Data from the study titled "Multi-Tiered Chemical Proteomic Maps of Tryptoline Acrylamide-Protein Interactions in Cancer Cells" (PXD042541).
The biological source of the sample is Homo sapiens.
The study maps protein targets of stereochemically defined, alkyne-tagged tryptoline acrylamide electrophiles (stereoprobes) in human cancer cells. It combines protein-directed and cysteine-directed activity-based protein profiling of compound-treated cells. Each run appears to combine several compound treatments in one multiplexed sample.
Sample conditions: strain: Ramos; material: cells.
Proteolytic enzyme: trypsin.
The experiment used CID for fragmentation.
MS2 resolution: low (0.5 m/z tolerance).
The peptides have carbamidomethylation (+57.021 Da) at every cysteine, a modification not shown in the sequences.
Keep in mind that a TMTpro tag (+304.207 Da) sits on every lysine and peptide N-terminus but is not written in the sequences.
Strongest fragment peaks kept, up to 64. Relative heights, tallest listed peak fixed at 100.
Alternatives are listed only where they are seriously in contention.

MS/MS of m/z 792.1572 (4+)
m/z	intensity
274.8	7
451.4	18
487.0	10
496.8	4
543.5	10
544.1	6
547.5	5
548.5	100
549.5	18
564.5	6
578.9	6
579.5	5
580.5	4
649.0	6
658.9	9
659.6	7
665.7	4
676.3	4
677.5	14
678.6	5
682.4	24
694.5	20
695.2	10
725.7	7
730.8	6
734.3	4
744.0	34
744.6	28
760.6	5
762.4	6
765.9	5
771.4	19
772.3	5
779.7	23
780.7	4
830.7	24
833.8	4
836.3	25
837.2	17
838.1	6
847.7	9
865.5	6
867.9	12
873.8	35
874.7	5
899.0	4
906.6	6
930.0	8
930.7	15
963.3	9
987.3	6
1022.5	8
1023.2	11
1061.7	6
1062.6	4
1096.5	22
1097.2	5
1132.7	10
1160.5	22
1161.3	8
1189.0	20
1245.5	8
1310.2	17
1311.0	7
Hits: {"AHMNVDIACAVADGENAFQGLEPK": "99%"}
Modifications: only the fixed ones
Formula: C124[13C]14H219N33[15N]4O43S2
Monoisotopic mass: 3164.5880 Da
Backbone bonds with an ion: 17 of 23
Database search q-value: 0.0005
Organism: Homo sapiens
Neutral mass: 3164.600 Da
Stretches of unproven order: A1-D6, D13-G14
Fragment assignments:
* 274.8 = y2++
* 451.4 = y1
* 487.0 = b6++
* 543.5 = b7++
* 548.5 = y2
* 549.5 = y2 iso1
* 578.9 = b8++
* 658.9 = b9++
* 677.5 = y3
* 678.6 = y3 iso1
* 694.5 = b10++
* 744.0 = b11++
* 779.7 = b12++
* 847.7 = y5
* 865.5 = b14++
* 930.0 = b15++
* 987.3 = b16++
* 1022.5 = b17++
* 1096.5 = b18++
* 1160.5 = b19++
* 1189.0 = b20++
* 1245.5 = b21++